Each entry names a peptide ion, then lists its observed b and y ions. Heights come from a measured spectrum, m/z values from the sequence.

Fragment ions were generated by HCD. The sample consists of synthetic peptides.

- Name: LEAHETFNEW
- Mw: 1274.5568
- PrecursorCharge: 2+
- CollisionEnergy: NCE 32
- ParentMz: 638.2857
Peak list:
205.097, int 1.000 = y1 | 243.134, int 0.196 = b2 | 334.140, int 0.039 = y2 | 448.183, int 0.025 = y3 | 451.230, int 0.396 = b4 |
471.719, int 0.074 = b8^2+ | 536.241, int 0.079 = b9^2+ | 580.273, int 0.597 = b5 | 681.320, int 0.504 = b6 | 828.389, int 0.412 = b7 |
942.432, int 0.597 = b8 | 1071.474, int 0.535 = b9
$$$$

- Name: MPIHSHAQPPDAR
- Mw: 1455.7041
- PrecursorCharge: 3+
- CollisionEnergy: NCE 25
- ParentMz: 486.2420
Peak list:
175.119, int 0.028 = y1 | 181.095, int 0.018 = y3^2+ | 229.101, int 0.050 = b2 | 229.622, int 0.016 = y4^2+ | 246.156, int 0.620 = y2 |
278.148, int 0.332 = y5^2+ | 342.185, int 0.067 = b3 | 352.171, int 0.048 = b6^2+ | 361.183, int 0.014 = y3 | 387.689, int 0.064 = b7^2+ |
446.225, int 0.033 = y8^2+ | 451.719, int 0.479 = b8^2+ | 458.236, int 0.098 = y4 | 479.243, int 0.019 = b4 | 489.741, int 0.114 = y9^2+ |
500.245, int 0.034 = b9^2+ | 555.289, int 0.696 = y5 | 558.271, int 0.316 = y10^2+ | 606.285, int 0.188 = b11^2+ | 614.813, int 0.328 = y11^2+ |
663.339, int 1.000 = y12^2+ | 683.347, int 0.063 = y6 | 703.334, int 0.053 = b6 | 754.384, int 0.057 = y7 | 774.372, int 0.095 = b7 |
891.443, int 0.029 = y8 | 902.430, int 0.189 = b8 | 978.475, int 0.038 = y9
$$$$

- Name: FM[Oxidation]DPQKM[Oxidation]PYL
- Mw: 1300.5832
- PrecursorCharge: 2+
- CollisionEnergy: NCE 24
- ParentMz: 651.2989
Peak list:
132.102, int 0.033 = y1 | 295.111, int 0.351 = b2 | 295.165, int 0.070 = y2 | 392.218, int 0.866 = y3 | 410.138, int 0.538 = b3 |
446.733, int 0.053 = y7^2+ | 455.694, int 0.300 = b7^2+ | 504.220, int 0.281 = b8^2+ | 507.191, int 0.014 = b4 | 539.253, int 0.188 = y4 |
577.765, int 0.038 = y9^2+ | 585.752, int 0.553 = b9^2+ | 635.249, int 0.141 = b5 | 667.348, int 0.135 = y5 | 763.344, int 0.381 = b6 |
795.407, int 0.031 = y6 | 910.380, int 1.000 = b7 | 1007.487, int 0.468 = y8 | 1170.496, int 0.051 = b9
$$$$

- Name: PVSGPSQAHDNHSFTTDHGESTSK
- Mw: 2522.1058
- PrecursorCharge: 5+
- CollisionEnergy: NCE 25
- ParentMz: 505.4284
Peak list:
147.113, int 0.316 = y1 | 197.128, int 1.000 = b2 | 234.145, int 0.073 = y2 | 284.160, int 0.139 = b3 | 341.182, int 0.226 = b4 |
373.177, int 0.312 = y7^2+ | 403.851, int 0.076 = y11^3+ | 409.855, int 0.414 = b12^3+ | 422.225, int 0.191 = y4 | 430.691, int 0.099 = y8^2+ |
431.214, int 0.051 = b9^2+ | 432.862, int 0.156 = y12^3+ | 438.866, int 0.496 = b13^3+ | 478.548, int 0.135 = y13^3+ | 481.215, int 0.274 = y9^2+ |
487.888, int 0.064 = b14^3+ | 488.728, int 0.385 = b10^2+ | 516.562, int 0.849 = y14^3+ | 525.267, int 0.073 = b6 | 531.739, int 0.675 = y10^2+ |
545.749, int 0.153 = b11^2+ | 551.267, int 0.066 = y5 | 554.905, int 0.184 = y15^3+ | 593.596, int 0.341 = b17^3+ | 600.591, int 0.589 = y16^3+ |
605.273, int 0.929 = y11^2+ | 608.289, int 0.688 = y6 | 614.279, int 0.230 = b12^2+ | 624.270, int 0.860 = y17^3+ | 648.789, int 0.698 = y12^2+ |
666.956, int 0.223 = y18^3+ | 695.967, int 0.316 = y19^3+ | 728.318, int 0.509 = y20^3+ | 747.325, int 0.351 = y21^3+ | 776.336, int 0.422 = y22^3+
$$$$

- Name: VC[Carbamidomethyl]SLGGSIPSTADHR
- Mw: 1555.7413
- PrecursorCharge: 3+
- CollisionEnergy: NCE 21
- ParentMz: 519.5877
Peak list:
175.119, int 0.083 = y1 | 260.106, int 0.376 = b2 | 312.178, int 0.048 = y2 | 347.138, int 0.056 = b3 | 392.191, int 0.854 = y7^2+ |
427.205, int 0.084 = y3 | 448.733, int 0.017 = y8^2+ | 460.222, int 0.023 = b4 | 498.242, int 0.023 = y4 | 520.760, int 0.058 = y10^2+ |
549.270, int 0.345 = y11^2+ | 599.290, int 0.020 = y5 | 605.812, int 0.159 = y12^2+ | 649.328, int 1.000 = y13^2+ | 661.297, int 0.156 = b7 |
686.322, int 0.065 = y6 | 729.344, int 0.197 = y14^2+ | 774.381, int 0.050 = b8 | 783.374, int 0.609 = y7
$$$$

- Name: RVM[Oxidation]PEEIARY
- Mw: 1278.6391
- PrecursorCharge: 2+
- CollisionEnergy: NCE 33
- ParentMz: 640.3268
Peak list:
182.081, int 0.274 = y1 | 256.177, int 0.170 = b2 | 403.212, int 0.336 = b3 | 439.224, int 0.089 = y7^2+ | 522.303, int 0.756 = y4 |
549.790, int 0.891 = b9^2+ | 629.308, int 0.213 = b5 | 651.346, int 0.597 = y5 | 758.350, int 1.000 = b6 | 871.434, int 0.473 = b7 |
877.441, int 0.880 = y7 | 942.471, int 0.438 = b8 | 1123.545, int 0.107 = y9
$$$$

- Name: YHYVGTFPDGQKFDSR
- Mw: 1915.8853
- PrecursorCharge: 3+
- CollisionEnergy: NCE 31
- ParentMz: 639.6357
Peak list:
175.119, int 0.025 = y1 | 262.151, int 0.681 = y2 | 301.130, int 1.000 = b2 | 326.674, int 0.034 = y5^2+ | 377.178, int 0.044 = y3 |
419.214, int 0.140 = y7^2+ | 464.193, int 0.360 = b3 | 476.728, int 0.009 = y8^2+ | 524.246, int 0.142 = y4 | 525.254, int 0.333 = y9^2+ |
563.261, int 0.057 = b4 | 598.788, int 0.112 = y10^2+ | 620.283, int 0.020 = b5 | 649.312, int 0.049 = y11^2+ | 652.341, int 0.113 = y5 |
677.823, int 0.250 = y12^2+ | 721.330, int 0.059 = b6 | 727.357, int 0.233 = y13^2+ | 780.400, int 0.018 = y6 | 808.889, int 0.349 = y14^2+ |
828.378, int 0.030 = b14^2+ | 837.421, int 0.132 = y7 | 868.399, int 0.064 = b7 | 877.418, int 0.008 = y15^2+ | 952.448, int 0.060 = y8 |
1049.501, int 0.414 = y9 | 1080.479, int 0.018 = b9 | 1196.569, int 0.052 = y10 | 1354.639, int 0.049 = y12
$$$$

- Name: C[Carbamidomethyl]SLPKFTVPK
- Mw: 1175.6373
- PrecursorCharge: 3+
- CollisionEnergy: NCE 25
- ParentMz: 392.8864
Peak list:
147.113, int 0.315 = y1 | 244.166, int 0.896 = y2 | 248.070, int 0.139 = b2 | 293.655, int 0.063 = b5^2+ | 296.179, int 0.137 = y5^2+ |
343.234, int 0.171 = y3 | 360.226, int 0.073 = y6^2+ | 361.154, int 0.142 = b3 | 367.189, int 0.057 = b6^2+ | 408.753, int 1.000 = y7^2+ |
417.713, int 0.045 = b7^2+ | 444.282, int 0.256 = y4 | 458.207, int 0.033 = b4 | 465.295, int 0.229 = y8^2+ | 508.811, int 0.298 = y9^2+ |
586.302, int 0.029 = b5 | 591.350, int 0.331 = y5 | 719.445, int 0.056 = y6 | 733.370, int 0.018 = b6 | 816.498, int 0.134 = y7 |
834.418, int 0.070 = b7 | 933.486, int 0.038 = b8
$$$$

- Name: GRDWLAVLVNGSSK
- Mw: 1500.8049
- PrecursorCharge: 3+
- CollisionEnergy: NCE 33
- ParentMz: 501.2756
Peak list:
147.113, int 0.169 = y1 | 234.145, int 0.126 = y2 | 314.664, int 0.032 = b5^2+ | 321.177, int 0.071 = y3 | 329.157, int 0.064 = b3 |
350.182, int 0.088 = b6^2+ | 352.701, int 0.044 = y7^2+ | 378.198, int 0.200 = y4 | 399.716, int 0.059 = b7^2+ | 492.241, int 0.689 = y5 |
515.236, int 0.188 = b4 | 591.310, int 0.820 = y6 | 628.320, int 0.320 = b5 | 699.357, int 1.000 = b6 | 704.394, int 0.721 = y7 |
798.426, int 0.569 = b7 | 803.462, int 0.249 = y8 | 874.499, int 0.097 = y9 | 911.510, int 0.158 = b8
$$$$

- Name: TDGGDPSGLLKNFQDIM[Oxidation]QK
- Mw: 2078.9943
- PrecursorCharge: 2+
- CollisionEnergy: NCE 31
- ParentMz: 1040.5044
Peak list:
147.113, int 0.032 = y1 | 217.082, int 0.078 = b2 | 275.171, int 0.119 = y2 | 422.207, int 0.282 = y3 | 446.152, int 0.169 = b5 |
535.291, int 0.229 = y4 | 630.237, int 0.120 = b7 | 650.318, int 0.151 = y5 | 778.376, int 0.046 = y6 | 800.342, int 0.206 = b9 |
817.932, int 1.000 = y14^2+ | 903.956, int 0.026 = y16^2+ | 913.426, int 0.109 = b10 | 925.445, int 0.127 = y7 | 932.467, int 0.245 = y17^2+ |
1039.488, int 0.222 = y8 | 1041.521, int 0.462 = b11 | 1155.564, int 0.030 = b12 | 1167.583, int 0.150 = y9 | 1280.667, int 0.097 = y10 |
1545.718, int 0.050 = b15
$$$$